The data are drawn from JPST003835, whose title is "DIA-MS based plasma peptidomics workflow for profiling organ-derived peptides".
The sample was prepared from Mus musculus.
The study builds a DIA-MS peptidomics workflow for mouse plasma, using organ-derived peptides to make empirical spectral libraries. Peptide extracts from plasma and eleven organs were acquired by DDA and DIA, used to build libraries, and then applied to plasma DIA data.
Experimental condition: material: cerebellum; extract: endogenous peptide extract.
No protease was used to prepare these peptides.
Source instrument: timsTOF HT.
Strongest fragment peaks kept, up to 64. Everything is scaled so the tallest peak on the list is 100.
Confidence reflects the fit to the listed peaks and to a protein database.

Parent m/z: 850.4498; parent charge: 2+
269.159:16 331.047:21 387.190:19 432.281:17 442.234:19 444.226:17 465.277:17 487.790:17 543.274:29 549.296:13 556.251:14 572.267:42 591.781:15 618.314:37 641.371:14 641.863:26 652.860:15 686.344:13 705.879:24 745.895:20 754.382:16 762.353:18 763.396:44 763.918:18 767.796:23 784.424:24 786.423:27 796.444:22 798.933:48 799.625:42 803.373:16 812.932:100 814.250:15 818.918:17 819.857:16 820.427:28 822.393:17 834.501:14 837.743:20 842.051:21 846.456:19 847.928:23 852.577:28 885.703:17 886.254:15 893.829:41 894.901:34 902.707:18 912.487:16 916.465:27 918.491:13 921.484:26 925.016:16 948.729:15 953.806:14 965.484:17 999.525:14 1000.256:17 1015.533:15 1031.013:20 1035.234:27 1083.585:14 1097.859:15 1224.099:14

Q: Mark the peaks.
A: 812.932: b15++, 763.396: b14++, 572.267: b5, 618.314: y6, 916.465: y9, 784.424: b7, 705.879: b13++, 754.382: b14-H2O++, 912.487: b8, 1015.533: y10, 641.371: b12++

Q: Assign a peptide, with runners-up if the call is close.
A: GKEQELVQAVKAEDVG
Confidence: 0.99

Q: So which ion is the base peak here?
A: At m/z 812.932 the ion is b15++, which denotes the first 15 residues (GKEQELVQAVKAEDV), charge 2+.

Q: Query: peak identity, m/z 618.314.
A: Ion: y6. m/z: 618.314. Corresponds to the last 6 residues (KAEDVG), charge 1+.